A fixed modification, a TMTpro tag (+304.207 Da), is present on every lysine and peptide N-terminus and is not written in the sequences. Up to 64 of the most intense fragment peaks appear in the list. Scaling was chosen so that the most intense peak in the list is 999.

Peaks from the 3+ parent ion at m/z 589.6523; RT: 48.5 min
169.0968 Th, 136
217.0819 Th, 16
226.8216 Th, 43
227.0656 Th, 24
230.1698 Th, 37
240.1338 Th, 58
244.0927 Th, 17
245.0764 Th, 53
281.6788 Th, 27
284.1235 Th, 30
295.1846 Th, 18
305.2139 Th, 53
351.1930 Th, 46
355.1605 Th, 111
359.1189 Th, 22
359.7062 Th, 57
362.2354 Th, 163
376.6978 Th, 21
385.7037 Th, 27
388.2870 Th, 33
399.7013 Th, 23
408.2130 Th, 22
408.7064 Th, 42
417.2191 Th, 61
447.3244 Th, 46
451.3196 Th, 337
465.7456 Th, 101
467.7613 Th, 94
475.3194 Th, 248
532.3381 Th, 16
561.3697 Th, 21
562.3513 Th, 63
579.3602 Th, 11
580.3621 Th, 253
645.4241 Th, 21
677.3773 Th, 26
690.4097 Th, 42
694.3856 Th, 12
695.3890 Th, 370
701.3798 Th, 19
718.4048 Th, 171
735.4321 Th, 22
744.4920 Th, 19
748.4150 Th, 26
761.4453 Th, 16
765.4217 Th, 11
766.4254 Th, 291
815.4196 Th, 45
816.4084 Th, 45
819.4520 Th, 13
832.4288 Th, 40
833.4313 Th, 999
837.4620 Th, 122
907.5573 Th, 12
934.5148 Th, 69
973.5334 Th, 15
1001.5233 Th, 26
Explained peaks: 451.32 [y1], 580.36 [y2], 695.39 [y3], 766.43 [y4], 837.46 [y5], 934.51 [y6], 467.76 [y6^2+], 362.24 [b1], 475.32 [b2], 718.40 [b4], 833.43 [b5], 1001.52 [b7], 562.35 [y2-H2O], 281.68 [y2-H2O^2+], 677.38 [y3-H2O], 748.42 [y4-H2O], 819.45 [y5-H2O], 701.38 [b4-NH3], 815.42 [b5-H2O], 816.41 [b5-NH3], 447.32 [a2], 561.37 [a3], 690.41 [a4], 169.10 [int PA], 217.08 [int ED-CO], 227.07 [int ED-H2O], 240.13 [int PAA], 244.09 [int NE], 245.08 [int ED], 284.12 [int DPA], 355.16 [int DPAA], 359.12 [int NED], 305.21 [tag ion]
Suggested sequence: GLNEDPAADEK
ID confidence: 0.99
PTMs: only the fixed ones
Calculated mass: 1765.9343 Da
Mass error: +0.4 ppm
Bonds covered: 9 of 10
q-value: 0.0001
Species: Bdellovibrio bacteriovorus
Neutral mass: 1765.935 Da
Stretches of unproven order: N3-E4

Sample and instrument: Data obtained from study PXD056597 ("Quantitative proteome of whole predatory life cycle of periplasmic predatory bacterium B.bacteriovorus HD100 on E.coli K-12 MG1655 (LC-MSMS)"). The biological source of the sample is Bdellovibrio bacteriovorus HD100. The study measures the proteome of the predatory bacterium Bdellovibrio bacteriovorus HD100 across its whole predatory life cycle on Escherichia coli K-12 MG1655 prey, sampling from 15 min to 7 h after mixing, plus attack-phase predator and prey-only controls. Each biological replicate (five in total) was TMTpro 18-plex labelled with a pooled reference, then fractionated at high pH before LC-MS/MS. Sample conditions: strain: HD100 and K-12 MG1655; material: cell pellet; genotype: wild type; medium: Ca/HEPES buffer. Digestion of the proteins employed trypsin. Mass spectrometer used: Orbitrap Fusion Lumos.